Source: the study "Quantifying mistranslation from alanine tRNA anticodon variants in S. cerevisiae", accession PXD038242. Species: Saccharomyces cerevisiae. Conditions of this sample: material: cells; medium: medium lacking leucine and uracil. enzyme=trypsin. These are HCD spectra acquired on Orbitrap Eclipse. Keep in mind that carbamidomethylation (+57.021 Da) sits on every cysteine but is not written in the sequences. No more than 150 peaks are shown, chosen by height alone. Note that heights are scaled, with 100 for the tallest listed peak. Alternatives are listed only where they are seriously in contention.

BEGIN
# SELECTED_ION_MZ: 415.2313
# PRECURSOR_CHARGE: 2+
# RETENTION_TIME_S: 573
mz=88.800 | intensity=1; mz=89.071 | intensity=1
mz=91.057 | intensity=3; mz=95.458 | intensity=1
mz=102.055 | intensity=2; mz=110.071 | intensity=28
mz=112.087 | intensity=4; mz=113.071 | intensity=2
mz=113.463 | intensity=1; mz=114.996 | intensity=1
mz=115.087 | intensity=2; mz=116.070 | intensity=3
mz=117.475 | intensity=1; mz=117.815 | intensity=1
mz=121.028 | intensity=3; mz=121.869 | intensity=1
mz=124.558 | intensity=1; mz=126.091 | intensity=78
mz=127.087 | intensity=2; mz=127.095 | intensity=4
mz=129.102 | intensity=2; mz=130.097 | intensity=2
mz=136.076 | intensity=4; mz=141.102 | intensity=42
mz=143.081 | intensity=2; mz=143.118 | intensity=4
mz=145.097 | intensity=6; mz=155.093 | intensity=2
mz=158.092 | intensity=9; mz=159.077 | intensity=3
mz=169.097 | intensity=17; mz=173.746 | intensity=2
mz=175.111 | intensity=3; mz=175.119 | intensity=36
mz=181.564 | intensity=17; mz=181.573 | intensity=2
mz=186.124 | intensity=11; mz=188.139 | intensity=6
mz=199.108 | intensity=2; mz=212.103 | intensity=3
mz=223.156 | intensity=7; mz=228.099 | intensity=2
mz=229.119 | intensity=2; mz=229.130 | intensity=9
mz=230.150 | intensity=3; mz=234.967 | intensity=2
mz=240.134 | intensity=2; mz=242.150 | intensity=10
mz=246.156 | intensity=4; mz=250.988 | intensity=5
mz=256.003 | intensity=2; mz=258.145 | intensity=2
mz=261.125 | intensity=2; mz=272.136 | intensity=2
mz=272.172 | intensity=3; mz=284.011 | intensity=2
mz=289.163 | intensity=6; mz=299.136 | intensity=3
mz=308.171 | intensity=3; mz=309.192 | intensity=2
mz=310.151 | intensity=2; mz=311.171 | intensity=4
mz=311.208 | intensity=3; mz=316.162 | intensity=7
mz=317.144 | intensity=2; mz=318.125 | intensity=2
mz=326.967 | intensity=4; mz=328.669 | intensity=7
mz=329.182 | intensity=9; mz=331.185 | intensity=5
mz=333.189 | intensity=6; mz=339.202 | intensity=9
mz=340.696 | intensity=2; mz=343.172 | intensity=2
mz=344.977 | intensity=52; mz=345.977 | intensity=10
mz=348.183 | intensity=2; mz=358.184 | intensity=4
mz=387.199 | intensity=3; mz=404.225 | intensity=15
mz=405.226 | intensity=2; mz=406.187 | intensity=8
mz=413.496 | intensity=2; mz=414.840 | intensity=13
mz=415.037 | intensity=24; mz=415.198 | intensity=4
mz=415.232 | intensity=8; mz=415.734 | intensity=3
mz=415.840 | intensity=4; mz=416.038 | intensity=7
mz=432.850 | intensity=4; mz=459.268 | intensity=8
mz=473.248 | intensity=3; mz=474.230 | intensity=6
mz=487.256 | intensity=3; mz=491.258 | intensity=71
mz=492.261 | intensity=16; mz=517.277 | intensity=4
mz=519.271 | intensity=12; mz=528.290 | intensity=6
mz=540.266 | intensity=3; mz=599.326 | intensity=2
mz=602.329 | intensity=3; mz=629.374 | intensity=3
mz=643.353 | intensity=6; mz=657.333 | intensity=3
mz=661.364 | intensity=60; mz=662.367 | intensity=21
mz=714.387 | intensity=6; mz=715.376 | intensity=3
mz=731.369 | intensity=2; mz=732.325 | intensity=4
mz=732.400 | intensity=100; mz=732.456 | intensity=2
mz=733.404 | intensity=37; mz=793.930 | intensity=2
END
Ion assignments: 112.087 = imm R-NH3, 126.091 = imm K(ac)-NH3, 127.095 = imm K(ac)-NH3 isotope, 141.102 = a2, 143.118 = imm K(ac), 158.092 = y1-NH3, 159.077 = internal SA, 169.097 = b2, 175.119 = y1, 229.130 = y2-NH3, 230.150 = internal K(+42.01)S-CO, 240.134 = b5-H2O 2+, 242.150 = internal AK(+42.01), 246.156 = y2, 258.145 = internal K(+42.01)S, 311.171 = internal AK(+42.01)S-H2O, 311.208 = a3, 316.162 = y3-NH3, 317.144 = internal SASA, 329.182 = internal AK(+42.01)S, 331.185 = y6 2+, 333.189 = y3, 339.202 = b3, 387.199 = y4-NH3, 404.225 = y4, 405.226 = y4 isotope, 415.232 = p 2+, 415.734 = p 2+ isotope, 473.248 = y5-H2O, 474.230 = y5-NH3, 491.258 = y5, 492.261 = y5 isotope, 643.353 = y6-H2O, 661.364 = y6, 662.367 = y6 isotope, 714.387 = y7-H2O, 715.376 = y7-NH3, 732.400 = y7, 733.404 = y7 isotope
Proposed peptide: PAK(+42.01)SASAR
Estimated confidence: confident, 99%
Modifications: acetylation on K3
Chemical formula: C34H60N12O12
Theoretical neutral mass: 828.4454 Da
Mass error: +3.2 ppm
Explained intensity: 63%